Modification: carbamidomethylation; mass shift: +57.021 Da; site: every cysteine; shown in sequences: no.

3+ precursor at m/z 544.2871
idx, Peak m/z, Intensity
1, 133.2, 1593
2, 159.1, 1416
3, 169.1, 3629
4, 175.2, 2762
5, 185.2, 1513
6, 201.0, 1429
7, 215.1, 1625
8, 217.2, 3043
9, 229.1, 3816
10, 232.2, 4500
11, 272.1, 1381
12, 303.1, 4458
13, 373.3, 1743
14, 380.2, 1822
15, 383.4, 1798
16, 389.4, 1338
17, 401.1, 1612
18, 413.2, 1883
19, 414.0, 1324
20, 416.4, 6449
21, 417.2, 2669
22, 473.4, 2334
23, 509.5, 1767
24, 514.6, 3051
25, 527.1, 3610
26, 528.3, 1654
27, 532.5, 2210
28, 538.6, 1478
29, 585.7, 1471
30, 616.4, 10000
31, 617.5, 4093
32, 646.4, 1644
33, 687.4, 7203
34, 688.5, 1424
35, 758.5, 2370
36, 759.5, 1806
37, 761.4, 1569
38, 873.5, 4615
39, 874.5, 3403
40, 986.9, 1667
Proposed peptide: LMTDAILDAAAEIAGR, very strong
Monoisotopic mass: 1629.8396 Da; Error: -0.1 ppm; Explained intensity: 48%; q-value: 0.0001; Species: Methylorubrum extorquens; Measured neutral mass: 1629.839 Da
What each peak is: y1 (175.2); a2 (217.2); y2 (232.2); y3 (303.1); y4 (416.4); precursor-H2O³⁺ (538.6); y6 (616.4); y6 iso1 (617.5); y7 (687.4); y7 iso1 (688.5); y8 or b7 (758.5); y9 or b8 (873.5)

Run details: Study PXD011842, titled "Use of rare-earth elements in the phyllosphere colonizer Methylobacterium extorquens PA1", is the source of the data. This one is from Methylorubrum extorquens PA1. Experimental condition: strain: PA1; material: bacterial cells. enzyme=trypsin. Fragmentation: HCD; instrument: Orbitrap Fusion. Fragment tolerance: 0.5 m/z.